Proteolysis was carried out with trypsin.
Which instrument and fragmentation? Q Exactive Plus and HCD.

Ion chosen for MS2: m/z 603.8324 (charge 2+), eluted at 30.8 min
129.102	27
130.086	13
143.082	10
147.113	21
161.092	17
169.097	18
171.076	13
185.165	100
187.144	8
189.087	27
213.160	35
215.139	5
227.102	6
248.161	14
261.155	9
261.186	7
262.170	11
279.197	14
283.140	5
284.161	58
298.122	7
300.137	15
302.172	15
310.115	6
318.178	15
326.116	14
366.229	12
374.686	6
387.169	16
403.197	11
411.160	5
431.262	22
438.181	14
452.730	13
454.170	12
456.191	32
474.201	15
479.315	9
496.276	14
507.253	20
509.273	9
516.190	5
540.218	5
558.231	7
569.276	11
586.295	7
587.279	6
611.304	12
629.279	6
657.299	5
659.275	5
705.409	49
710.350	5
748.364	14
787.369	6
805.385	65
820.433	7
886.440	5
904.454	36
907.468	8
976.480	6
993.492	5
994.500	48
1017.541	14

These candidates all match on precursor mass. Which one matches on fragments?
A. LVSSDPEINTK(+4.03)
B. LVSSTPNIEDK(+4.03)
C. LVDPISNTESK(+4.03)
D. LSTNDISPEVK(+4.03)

Candidate A: LVSSDPEINTK(+4.03).

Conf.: very high, 99%
Matched peaks: 185.165 a2, 213.160 b2, 366.229 y3, 479.315 y4, 705.409 y6, 820.433 y7, 907.468 y8, 976.480 y9-H2O, 994.500 y9